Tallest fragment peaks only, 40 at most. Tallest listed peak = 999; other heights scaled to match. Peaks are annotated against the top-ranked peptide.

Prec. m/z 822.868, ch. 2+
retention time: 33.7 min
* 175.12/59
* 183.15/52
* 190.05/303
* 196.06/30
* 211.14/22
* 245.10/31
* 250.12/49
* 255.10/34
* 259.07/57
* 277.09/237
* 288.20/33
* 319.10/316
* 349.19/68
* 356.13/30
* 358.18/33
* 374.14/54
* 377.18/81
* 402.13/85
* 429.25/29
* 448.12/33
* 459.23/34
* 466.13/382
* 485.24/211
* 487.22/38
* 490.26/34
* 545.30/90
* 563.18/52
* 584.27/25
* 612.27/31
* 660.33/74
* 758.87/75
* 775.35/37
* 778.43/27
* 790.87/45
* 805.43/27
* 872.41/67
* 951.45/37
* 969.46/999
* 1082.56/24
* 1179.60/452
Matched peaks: 175.12 y1 +R, 288.20 y2 +L, 545.30 y4 +QE, 660.33 y5 +D, 775.35 y6 +D, 872.41 y7 +P, 969.46 y8 +P, 485.24 y8^2, 1082.56 y9 +L, 1179.60 y10 +P, 190.05 b1 +[Acetyl]-M[Oxidation], 319.10 b2 +E, 466.13 b3 +M[Oxidation], 563.18 b4 +P, 951.45 y8-H2O, 255.10 b2-CH4SO, 402.13 b3-CH4SO, 448.12 b3-H2O, 612.27 b5-CH4SO, 790.87 parent-CH4SO^2, 183.15 internal PL-CO, 211.14 internal PL, 245.10 internal M[Oxidation]P, 259.07 internal EM[Oxidation]-H2O, 277.09 internal EM[Oxidation], 356.13 internal EM[Oxidation]P-H2O, 358.18 internal M[Oxidation]PL, 374.14 internal EM[Oxidation]P, 487.22 internal EM[Oxidation]PL
Match: [Acetyl]-M[Oxidation]EM[Oxidation]PLPPDDQELR
Match probability: 0.99
Elemental formula: C68H109N17O26S2
Share of listed intensity explained: 89%
Backbone bonds with an ion: 11 of 12
Observed mass: 1643.721 Da
Stretches of unproven order: Q10-E11

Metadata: Sample source (organism): Homo sapiens. Digestion of the proteins employed trypsin. Setup: Q Exactive HF, HCD.